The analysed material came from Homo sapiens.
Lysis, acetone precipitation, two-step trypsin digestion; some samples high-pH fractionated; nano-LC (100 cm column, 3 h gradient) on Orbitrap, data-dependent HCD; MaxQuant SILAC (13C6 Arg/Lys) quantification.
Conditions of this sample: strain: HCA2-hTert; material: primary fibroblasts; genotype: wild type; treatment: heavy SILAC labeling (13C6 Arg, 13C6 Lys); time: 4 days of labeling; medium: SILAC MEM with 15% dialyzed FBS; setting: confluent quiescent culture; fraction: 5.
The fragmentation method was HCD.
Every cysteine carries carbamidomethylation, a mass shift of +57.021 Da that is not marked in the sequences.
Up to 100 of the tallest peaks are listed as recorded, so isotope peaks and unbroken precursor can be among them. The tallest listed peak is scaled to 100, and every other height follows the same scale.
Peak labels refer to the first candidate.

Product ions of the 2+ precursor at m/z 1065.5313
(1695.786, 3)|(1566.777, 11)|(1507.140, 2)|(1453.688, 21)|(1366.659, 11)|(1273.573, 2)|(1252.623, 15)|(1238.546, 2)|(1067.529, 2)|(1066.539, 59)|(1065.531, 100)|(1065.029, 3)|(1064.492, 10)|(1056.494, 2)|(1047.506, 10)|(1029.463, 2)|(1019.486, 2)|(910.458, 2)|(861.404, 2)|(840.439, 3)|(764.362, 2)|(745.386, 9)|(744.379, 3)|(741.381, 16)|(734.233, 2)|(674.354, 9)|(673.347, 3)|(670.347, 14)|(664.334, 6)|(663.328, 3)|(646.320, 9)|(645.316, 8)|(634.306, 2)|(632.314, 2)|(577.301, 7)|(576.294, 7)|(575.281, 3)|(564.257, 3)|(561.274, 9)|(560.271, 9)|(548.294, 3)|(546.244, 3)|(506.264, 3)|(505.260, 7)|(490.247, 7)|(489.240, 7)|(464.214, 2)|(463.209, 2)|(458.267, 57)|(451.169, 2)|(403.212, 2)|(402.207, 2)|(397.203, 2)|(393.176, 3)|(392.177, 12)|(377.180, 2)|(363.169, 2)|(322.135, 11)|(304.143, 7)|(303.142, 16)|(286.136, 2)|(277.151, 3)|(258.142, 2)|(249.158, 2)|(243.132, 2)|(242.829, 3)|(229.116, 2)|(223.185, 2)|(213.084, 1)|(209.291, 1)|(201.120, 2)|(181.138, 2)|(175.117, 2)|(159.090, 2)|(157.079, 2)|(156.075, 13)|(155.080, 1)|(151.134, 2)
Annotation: 175.117 y1 +R | 458.267 y4 +PSV | 670.347 y6 +PD | 741.381 y7 +A | 840.439 y8 +V | 1252.623 y11 +WPE | 1366.659 y12 +N | 1453.688 y13 +S | 1566.777 y14 +L | 1695.786 y15 +E | 322.135 b3 +TGY | 564.257 b5 +LE | 764.362 b7 +LS | 546.244 b5-H2O | 861.404 b8-NH3 | 1273.573 b11-NH3 | 1056.494 prec-H2O++ | 201.120 internal LS | 213.084 internal PD | 229.116 internal EV | 243.132 internal LE | 249.158 internal YL-CO | 277.151 internal YL | 397.203 internal PEVA | 159.090 imm W
Match: TGYLELSNWPEVAPDPSVR
Confidence: high
Modified residues: none
Elemental formula: C96H144N24O31
Precursor error: +2.4 ppm
Intensity explained: 33%
Precursor neutral mass: 2129.048 Da
Order not fixed by the main ion series: T1-Y3, W9-E11, P14-D15, P16-V18